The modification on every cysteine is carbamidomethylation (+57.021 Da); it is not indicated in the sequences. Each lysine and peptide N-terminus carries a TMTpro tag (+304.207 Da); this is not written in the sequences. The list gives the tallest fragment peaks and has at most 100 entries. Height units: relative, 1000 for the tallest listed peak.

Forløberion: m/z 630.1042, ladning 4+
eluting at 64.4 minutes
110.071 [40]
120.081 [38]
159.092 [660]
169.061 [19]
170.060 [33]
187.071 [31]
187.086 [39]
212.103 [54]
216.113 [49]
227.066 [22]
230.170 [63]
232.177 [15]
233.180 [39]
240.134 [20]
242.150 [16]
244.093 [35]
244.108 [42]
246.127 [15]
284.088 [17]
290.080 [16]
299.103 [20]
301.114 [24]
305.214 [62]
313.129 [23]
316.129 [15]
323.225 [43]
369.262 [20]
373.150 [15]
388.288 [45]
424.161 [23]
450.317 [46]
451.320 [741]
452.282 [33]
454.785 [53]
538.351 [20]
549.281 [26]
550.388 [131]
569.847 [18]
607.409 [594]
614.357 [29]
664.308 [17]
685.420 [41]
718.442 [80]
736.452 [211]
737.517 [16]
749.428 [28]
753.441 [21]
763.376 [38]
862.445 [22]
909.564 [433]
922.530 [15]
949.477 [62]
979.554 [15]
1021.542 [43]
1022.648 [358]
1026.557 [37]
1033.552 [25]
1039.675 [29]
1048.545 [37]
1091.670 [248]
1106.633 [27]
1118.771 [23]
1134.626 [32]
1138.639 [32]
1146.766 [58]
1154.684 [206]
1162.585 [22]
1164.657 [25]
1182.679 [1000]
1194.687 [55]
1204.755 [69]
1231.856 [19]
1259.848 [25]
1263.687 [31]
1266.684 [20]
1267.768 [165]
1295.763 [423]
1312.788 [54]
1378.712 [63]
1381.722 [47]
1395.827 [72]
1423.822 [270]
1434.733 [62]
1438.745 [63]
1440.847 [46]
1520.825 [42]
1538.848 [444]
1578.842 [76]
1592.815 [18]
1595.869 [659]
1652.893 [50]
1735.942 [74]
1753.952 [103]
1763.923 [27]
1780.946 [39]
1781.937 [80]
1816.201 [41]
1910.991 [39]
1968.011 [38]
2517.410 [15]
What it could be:
1. KGDICIQDGWEGVK: 99%
Modifications: only the fixed ones
Elemental formula: C93[13C]21H184N22[15N]6O32S
Error: -0.1 ppm
Intensity explained: 75%
Backbone bonds with an ion: 12 of 13
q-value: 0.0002
Protein: small monomeric GTPase (Rab39a, D3ZZP2)
Position in protein: 181-194
Species: Rattus norvegicus
Neutral mass: 2516.388 Da
Stretches of unproven order: G2-D3
Marked peaks: 159.092 -> W immonium | 169.061 -> int(EG-H2O) | 187.071 -> int(EG) | 216.113 -> int(GW-CO) | 242.150 -> int(IQ) | 244.093 -> int(QD) | 244.108 -> int(GW) | 301.114 -> int(QDG) | 305.214 -> whole tag | 316.129 -> int(WE) | 369.262 -> b1²⁺ | 373.150 -> int(GWE) | 451.320 -> y1 | 550.388 -> y2 | 607.409 -> y3 | 718.442 -> y4-H2O | 736.452 -> y4 | 737.517 -> b1 | 909.564 -> b3 | 922.530 -> y5 | 979.554 -> y6 | 1022.648 -> b4 | 1154.684 -> a5 | 1182.679 -> b5 | 1267.768 -> a6 | 1295.763 -> b6 | 1395.827 -> a7 | 1423.822 -> b7 | 1520.825 -> b8-H2O | 1538.848 -> b8 | 1578.842 -> b9-NH3 | 1595.869 -> b9 | 1753.952 -> a10 | 1763.923 -> b10-H2O | 1781.937 -> b10 | 1910.991 -> b11 | 1968.011 -> b12

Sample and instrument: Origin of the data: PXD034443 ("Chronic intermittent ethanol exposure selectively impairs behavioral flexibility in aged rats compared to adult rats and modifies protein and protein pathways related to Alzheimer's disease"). Species: Rattus norvegicus. Digestion: trypsin. The experiment used Q Exactive HF as its mass spectrometer.